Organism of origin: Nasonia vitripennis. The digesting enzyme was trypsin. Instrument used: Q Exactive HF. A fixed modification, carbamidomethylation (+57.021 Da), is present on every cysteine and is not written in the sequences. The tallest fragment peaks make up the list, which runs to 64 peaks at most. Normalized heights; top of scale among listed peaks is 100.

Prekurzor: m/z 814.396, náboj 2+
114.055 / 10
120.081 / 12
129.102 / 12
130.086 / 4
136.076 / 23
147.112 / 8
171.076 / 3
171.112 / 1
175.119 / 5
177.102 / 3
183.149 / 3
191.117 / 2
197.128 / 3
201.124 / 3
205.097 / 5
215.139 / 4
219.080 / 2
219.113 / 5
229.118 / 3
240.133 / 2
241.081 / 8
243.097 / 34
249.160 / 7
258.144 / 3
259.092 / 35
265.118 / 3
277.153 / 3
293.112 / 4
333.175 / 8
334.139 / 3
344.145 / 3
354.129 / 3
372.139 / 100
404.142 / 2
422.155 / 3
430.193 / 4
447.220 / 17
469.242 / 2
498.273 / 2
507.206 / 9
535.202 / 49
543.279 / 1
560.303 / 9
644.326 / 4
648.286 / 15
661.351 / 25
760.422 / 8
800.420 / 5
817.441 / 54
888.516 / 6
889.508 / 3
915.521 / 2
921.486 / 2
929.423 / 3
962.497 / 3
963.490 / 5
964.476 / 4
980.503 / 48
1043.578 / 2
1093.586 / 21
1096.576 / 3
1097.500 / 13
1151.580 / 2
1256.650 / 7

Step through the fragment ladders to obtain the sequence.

The precursor appears at m/z 814.396 with charge 2+; its neutral mass is 1626.777 Da.

The y ladder begins at 19.018 (water plus a proton) and is read from the C-terminus:
y1 147.112: +128.094 = K
y? 333.175: +186.063 = a gap that fits W, or A + D, or E + G (order open)
y? 447.220: +114.045 = N
y? 560.303: +113.083 = L/I
y? 661.351: +101.048 = T
y? 760.422: +99.071 = V
y? 817.441: +57.019 = G
y? 980.503: +163.062 = Y
y? 1093.586: +113.083 = L/I
y? 1256.650: +163.064 = Y
MH+ minus the last y ion: 371.13 = a stretch of undetermined residues

b ions, from the N-terminus, starting at a proton (1.007):
b1 114.055: +113.048 = A with the terminal +42.01
b2 243.097: +129.042 = E
b3 372.139: +129.042 = E
b4 535.202: +163.063 = Y
b5 648.286: +113.084 = L/I

These singly charged ions give only part of the sequence: [Acetyl]-AEEYLYGVTLN[186.063]K. L is written for L/I.

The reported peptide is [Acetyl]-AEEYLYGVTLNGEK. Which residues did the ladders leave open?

- GE: calculated 186.064, observed 186.063
Whole peptide: calculated 1626.778 Da, measured 1626.777.

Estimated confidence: high
Interpreted peaks: 147.112 y1, 333.175 y3, 447.220 y4, 560.303 y5, 661.351 y6, 760.422 y7, 817.441 y8, 980.503 y9, 1093.586 y10, 1256.650 y11, 114.055 b1, 243.097 b2, 372.139 b3, 535.202 b4, 648.286 b5, 129.102 y1-H2O, 130.086 y1-NH3, 258.144 y2-H2O, 430.193 y4-NH3, 543.279 y5-NH3, 644.326 y6-NH3, 800.420 y8-NH3, 962.497 y9-H2O, 354.129 b3-H2O, 344.145 a3, 507.206 a4, 197.128 TL-H2O internal, 201.124 VT internal, 215.139 TL internal, 241.081 EE-H2O internal, 249.160 YL-CO internal, 259.092 EE internal, 265.118 EY-CO internal, 277.153 YL internal, 293.112 EY internal, 404.142 EEY-H2O internal, 422.155 EEY internal, 136.076 Imm-Y